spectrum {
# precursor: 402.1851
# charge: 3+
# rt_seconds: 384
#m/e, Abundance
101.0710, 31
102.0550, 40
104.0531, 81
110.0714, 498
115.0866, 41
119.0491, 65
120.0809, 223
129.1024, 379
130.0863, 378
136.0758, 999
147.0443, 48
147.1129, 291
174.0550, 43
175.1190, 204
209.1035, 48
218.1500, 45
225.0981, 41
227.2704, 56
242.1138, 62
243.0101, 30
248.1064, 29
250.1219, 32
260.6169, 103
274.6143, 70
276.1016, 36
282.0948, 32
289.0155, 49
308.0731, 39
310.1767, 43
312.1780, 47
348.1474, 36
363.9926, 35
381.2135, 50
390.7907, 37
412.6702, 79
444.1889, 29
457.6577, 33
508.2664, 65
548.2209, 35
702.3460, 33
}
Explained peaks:
- 147.1129: y1
- 218.1500: y2
- 381.2135: y3
- 209.1035: b2
- 548.2209: b5
- 274.6143: b5++
- 348.1474: b6++
- 412.6702: b7++
- 129.1024: y1-H2O
- 130.0863: y1-NH3
- 225.0981: int. SH
- 102.0550: imm E
- 110.0714: imm H
- 120.0809: imm F
- 136.0758: imm Y
Ranking:
1. HADSHFEYAK (confidence 0.99)
Monoisotopic mass: 1203.5309 Da; Mass error: +2.1 ppm; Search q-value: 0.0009; Precursor neutral mass: 1203.533 Da; Cleavage: one end was not made by the enzyme; Stretches of unproven order: H1-A2, D3-H5

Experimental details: Protease: trypsin. Fragmentation | HCD.